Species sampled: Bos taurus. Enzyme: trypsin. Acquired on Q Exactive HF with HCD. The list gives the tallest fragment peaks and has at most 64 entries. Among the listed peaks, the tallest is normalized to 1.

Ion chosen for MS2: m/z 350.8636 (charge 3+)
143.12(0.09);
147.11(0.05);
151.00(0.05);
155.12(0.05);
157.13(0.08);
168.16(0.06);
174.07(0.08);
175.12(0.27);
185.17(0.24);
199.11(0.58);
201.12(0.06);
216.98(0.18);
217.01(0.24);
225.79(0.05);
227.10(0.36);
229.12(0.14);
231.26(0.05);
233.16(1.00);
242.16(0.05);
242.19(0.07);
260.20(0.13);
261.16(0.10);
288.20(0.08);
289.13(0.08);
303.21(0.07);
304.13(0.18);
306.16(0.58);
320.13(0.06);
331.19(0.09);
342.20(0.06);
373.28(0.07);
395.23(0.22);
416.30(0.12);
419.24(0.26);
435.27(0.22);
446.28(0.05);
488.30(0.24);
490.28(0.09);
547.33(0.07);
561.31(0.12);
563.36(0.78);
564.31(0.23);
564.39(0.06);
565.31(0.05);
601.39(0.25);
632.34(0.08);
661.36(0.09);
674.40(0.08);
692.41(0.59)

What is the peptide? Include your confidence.
KIGFDAIMR (secure)

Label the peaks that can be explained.
175.12 is y1; 242.19 is b2; 289.13 is y2-NH3; 306.16 is y2; 419.24 is y3; 446.28 is b4; 490.28 is y4; 561.31 is b5; 632.34 is b6

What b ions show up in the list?
b2, b4, b5 and b6.

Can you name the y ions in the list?
y1, y2, y3 and y4.

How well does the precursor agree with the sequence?
By calculation the m/z is 350.8637, which means an error of -0.2 ppm.

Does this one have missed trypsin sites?
1; cleavage was missed after K1.